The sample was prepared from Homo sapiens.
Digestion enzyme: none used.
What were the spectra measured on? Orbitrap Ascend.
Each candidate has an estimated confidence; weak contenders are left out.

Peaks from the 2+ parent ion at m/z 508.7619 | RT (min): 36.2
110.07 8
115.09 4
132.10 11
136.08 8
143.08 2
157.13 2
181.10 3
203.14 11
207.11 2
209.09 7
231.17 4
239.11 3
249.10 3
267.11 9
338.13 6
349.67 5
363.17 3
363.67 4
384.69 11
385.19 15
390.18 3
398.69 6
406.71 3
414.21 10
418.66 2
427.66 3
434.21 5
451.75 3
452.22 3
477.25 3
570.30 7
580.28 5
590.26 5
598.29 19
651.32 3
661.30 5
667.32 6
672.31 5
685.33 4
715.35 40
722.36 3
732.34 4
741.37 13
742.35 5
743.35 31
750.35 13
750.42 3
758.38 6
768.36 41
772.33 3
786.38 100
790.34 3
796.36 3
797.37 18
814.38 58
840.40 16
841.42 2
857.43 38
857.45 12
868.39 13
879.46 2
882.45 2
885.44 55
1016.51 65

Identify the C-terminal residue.
The residue is leucine or isoleucine (L/I).

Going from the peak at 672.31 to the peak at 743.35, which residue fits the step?
The two peaks differ by 71.04; this matches alanine (A), residue mass 71.04.

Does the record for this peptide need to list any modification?
The answer is no.

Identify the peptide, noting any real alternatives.
HEKNYAAAL
P(correct): 99%

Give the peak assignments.
mz,ion
814.38,b7
715.35,a6
743.35,b6
797.37,b7-NH3
868.39,b8-NH3
203.14,y2
132.10,y1
267.11,b2
110.07,imm. H
136.08,imm. Y
398.69,b7-H2O++
672.31,b5
434.21,b8-H2O++
363.67,b6-NH3++
750.42,y7
249.10,b2-H2O
363.17,b6-H2O++
239.11,a2
477.25,int(KNYA)
879.46,y8
Looks chimeric with: EPEAAEHSF, charge 2, m/z 508.72; its peaks: y3 390.18, y5 590.26, y6 661.30, y7 790.34